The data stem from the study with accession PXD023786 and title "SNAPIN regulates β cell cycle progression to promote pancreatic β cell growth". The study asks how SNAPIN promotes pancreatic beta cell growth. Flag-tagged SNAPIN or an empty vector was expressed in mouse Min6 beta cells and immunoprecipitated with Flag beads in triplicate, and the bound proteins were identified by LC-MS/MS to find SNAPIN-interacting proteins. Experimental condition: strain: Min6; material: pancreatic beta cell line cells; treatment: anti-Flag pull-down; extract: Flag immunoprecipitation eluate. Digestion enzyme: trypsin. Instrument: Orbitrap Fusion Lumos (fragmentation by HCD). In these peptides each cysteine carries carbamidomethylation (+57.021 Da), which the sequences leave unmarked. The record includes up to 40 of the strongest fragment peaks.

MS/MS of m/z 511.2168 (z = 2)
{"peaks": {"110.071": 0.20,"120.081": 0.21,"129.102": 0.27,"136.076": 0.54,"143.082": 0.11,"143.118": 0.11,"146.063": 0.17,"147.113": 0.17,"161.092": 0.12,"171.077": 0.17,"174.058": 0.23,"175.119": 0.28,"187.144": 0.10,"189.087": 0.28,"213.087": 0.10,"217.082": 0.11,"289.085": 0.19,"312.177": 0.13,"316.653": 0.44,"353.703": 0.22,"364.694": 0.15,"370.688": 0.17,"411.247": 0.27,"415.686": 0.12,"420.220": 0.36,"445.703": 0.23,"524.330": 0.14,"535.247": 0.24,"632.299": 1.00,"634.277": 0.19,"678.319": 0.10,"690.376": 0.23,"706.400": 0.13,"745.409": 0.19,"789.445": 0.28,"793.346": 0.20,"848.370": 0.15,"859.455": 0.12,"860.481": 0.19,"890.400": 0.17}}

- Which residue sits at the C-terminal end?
  R (arginine).

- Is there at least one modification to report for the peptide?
  Yes, the peptide bears acetylation on the N-terminus.

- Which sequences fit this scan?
  * [+42.0106]-MDTPDSASR [99%]

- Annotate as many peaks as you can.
  632.299: y6
316.653: y6^2+
420.220: y4
175.119: y1
535.247: y5
174.058: b1
289.085: b2
146.063: a1
848.370: y8
415.686: y8-H2O^2+

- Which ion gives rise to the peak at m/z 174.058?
  The signal at m/z 174.058 is annotated b1: the first residue (M), charge 1+.

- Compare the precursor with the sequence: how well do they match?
  Against the calculated m/z of 511.2164, the error is +0.8 ppm.